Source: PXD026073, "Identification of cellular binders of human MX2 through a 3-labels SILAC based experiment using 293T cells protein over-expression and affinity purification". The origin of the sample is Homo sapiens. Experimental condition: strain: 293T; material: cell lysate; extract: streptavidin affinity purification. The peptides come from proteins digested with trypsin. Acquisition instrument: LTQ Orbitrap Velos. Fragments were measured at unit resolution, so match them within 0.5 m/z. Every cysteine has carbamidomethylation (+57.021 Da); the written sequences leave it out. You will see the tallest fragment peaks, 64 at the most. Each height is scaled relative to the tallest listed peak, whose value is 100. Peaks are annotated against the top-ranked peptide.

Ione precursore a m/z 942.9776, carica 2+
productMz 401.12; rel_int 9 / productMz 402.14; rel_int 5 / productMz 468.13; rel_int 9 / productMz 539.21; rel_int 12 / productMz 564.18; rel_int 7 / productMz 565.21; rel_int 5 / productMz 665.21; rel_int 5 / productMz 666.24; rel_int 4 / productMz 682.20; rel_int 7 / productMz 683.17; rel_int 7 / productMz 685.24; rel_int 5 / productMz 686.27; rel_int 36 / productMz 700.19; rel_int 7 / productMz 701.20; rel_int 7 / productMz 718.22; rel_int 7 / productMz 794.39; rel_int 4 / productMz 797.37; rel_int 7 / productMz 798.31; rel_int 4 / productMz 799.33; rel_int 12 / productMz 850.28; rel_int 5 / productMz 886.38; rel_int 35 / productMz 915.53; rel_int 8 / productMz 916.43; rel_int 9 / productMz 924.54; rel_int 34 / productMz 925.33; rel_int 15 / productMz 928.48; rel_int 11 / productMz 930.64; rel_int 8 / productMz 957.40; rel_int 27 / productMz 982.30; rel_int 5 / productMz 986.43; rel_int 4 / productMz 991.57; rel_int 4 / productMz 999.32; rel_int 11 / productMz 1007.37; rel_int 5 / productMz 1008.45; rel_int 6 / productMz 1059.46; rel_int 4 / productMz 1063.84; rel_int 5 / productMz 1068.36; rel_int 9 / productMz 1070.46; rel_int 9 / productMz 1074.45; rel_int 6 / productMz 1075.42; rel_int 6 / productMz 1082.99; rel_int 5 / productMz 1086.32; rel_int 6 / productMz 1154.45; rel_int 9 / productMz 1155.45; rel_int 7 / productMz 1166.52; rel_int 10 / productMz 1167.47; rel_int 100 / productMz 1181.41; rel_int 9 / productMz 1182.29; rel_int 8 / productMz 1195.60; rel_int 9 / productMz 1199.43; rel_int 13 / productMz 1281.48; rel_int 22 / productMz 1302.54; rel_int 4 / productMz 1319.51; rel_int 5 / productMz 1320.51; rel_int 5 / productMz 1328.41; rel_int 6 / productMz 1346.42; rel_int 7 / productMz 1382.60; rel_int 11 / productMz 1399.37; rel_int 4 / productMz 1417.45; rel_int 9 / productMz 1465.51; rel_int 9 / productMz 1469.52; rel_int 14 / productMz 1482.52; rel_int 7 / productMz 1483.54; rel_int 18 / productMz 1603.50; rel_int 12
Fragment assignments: 1167.47 (y10+); 686.27 (y5+); 886.38 (y7+); 957.40 (y8+); 1281.48 (y11+); 1469.52 (y13+); 1199.43 (b12+); 539.21 (y4+); 799.33 (y6+); 1603.50 (b15+); 999.32 (b10+); 1382.60 (y12+); 468.13 (y3+); 1068.36 (b11-H2O+); 1070.46 (y9+); 1181.41 (b12-H2O+); 1417.45 (b14+); 1182.29 (b12-H2O+ isotope); 718.22 (b7+); 700.19 (b7-H2O+); 1346.42 (b13+); 1328.41 (b13-H2O+); 1086.32 (b11+); 982.30 (b10-NH3+); 850.28 (y15++)
Suggested sequence: GQETSTNPIASIFAWTR[+6.0201] (prob. 0.99)
PTMs: a heavy SILAC label on R17 | Molecular formula: C77[13C]6H127N23O27 | Calculated monoisotopic mass: 1883.9473 Da | Mass error: -3.5 ppm | Share of listed intensity explained: 58% | Bond coverage: 13 of 16 | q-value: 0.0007